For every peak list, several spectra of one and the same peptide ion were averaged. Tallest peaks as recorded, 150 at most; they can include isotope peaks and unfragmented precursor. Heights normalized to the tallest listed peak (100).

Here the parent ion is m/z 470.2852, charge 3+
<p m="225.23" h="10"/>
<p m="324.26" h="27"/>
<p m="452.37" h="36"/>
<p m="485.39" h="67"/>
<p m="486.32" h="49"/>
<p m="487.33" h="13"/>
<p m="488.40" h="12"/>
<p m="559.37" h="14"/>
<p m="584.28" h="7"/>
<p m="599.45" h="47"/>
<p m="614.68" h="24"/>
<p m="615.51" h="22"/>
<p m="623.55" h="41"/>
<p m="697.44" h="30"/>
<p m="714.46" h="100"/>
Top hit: KLN(+0.98)ELDPLLKPK (0.90)
Formula: C65H113N15O19
Explained intensity: 52%
Order not fixed by the main ion series: K1-L2, N3-L5, P7-L8, L9-K12
Annotation:
b2-NH3	225.23
y4	485.39
y10 2+	584.28
b5	599.45
b6-NH3	697.44
b6	714.46

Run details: Derived from Zea mays. Acquired with HCD fragmentation. Fragment tolerance: 0.5 m/z.